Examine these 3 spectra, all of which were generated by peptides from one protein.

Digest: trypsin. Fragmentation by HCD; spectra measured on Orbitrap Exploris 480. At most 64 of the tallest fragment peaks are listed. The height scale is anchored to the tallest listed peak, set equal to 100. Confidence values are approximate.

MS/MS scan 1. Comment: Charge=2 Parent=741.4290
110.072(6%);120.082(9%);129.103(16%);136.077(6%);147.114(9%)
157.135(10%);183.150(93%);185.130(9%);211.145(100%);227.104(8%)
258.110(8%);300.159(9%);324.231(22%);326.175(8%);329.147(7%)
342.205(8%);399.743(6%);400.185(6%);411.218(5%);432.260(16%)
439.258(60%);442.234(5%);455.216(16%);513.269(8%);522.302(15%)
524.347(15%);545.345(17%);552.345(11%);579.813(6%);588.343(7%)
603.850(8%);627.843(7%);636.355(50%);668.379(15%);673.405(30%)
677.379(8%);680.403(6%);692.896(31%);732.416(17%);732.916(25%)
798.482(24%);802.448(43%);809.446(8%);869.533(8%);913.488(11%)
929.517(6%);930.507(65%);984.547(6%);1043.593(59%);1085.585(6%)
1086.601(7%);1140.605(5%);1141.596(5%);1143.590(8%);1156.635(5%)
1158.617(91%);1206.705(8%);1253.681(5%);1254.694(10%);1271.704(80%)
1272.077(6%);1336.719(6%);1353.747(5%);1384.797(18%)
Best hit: PLLDLQEQLREK
Match confidence: near certain
Marked peaks: 129.103 -> y1-H2O, 147.114 -> y1, 183.150 -> a2, 211.145 -> b2, 258.110 -> internal QE, 324.231 -> b3, 342.205 -> internal LLD, 432.260 -> y3, 439.258 -> b4, 522.302 -> y8 2+, 524.347 -> a5, 545.345 -> y4, 552.345 -> b5, 579.813 -> y9 2+, 603.850 -> b10 2+, 627.843 -> y10-NH3 2+, 636.355 -> y10 2+, 668.379 -> b11 2+, 673.405 -> y5, 680.403 -> b6, 692.896 -> y11 2+, 732.416 -> p-H2O 2+, 732.916 -> p-NH3 2+, 802.448 -> y6, 809.446 -> b7, 913.488 -> y7-NH3, 930.507 -> y7, 1043.593 -> y8, 1140.605 -> y9-H2O, 1141.596 -> y9-NH3, 1158.617 -> y9, 1271.704 -> y10, 1384.797 -> y11

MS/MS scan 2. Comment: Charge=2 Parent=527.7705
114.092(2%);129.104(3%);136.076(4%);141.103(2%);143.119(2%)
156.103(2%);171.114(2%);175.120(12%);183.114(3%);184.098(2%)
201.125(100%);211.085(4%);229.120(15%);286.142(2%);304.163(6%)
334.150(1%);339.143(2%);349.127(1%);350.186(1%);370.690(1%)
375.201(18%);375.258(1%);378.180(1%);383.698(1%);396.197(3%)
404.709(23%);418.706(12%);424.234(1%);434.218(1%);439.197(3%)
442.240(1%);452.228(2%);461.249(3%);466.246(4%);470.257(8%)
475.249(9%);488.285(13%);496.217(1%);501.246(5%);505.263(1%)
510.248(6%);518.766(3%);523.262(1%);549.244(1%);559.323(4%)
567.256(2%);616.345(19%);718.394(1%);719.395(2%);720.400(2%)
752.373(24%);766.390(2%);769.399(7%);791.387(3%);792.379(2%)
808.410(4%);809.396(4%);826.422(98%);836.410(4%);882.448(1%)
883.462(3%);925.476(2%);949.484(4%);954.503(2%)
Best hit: DIGH(+15.99)GALAER
Match confidence: very likely
Marked peaks: 143.119 -> internal IG-CO, 171.114 -> internal IG, 175.120 -> y1, 201.125 -> a2, 211.085 -> internal GH(+15.99), 229.120 -> b2, 286.142 -> b3, 304.163 -> y2, 339.143 -> internal GH(+15.99)GA, 375.201 -> y3, 404.709 -> y8-H2O 2+, 439.197 -> b4, 461.249 -> y9-H2O 2+, 470.257 -> y9 2+, 488.285 -> y4, 496.217 -> b5, 518.766 -> p-H2O 2+, 549.244 -> b6-H2O, 559.323 -> y5, 567.256 -> b6, 616.345 -> y6, 752.373 -> y7-NH3, 769.399 -> y7, 808.410 -> y8-H2O, 809.396 -> y8-NH3, 826.422 -> y8

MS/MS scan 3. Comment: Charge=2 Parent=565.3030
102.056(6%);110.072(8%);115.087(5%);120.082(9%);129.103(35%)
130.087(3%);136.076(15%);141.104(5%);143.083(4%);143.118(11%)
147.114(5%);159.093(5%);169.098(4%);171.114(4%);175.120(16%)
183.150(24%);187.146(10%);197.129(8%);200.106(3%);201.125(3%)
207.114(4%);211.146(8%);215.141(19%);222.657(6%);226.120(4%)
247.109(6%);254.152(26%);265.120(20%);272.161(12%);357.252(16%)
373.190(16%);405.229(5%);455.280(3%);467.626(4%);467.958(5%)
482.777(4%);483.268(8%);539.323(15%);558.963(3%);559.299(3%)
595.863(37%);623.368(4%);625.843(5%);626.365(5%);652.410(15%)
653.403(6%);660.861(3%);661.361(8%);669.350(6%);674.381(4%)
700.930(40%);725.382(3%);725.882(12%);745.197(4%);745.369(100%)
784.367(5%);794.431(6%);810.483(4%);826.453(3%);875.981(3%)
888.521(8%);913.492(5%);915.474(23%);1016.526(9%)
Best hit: ITGIPQDVMR
Match confidence: very likely
Marked peaks: 175.120 -> y1, 187.146 -> a2, 197.129 -> b2-H2O, 215.141 -> b2, 254.152 -> b3-H2O, 272.161 -> b3, 373.190 -> y6 2+, 405.229 -> y3, 725.382 -> b7, 745.369 -> y6, 915.474 -> y8, 1016.526 -> y9

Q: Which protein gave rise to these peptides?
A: Polyribonucleotide nucleotidyltransferase (pnp, A0A4V0YQN0, Solidesulfovibrio carbinolicus).

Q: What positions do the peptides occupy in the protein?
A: PLLDLQEQLREK (218-229), DIGHGALAER (406-415), ITGIPQDVMR (517-526).

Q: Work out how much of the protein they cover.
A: The peptides include 32 of the 749 residues of the protein (4%).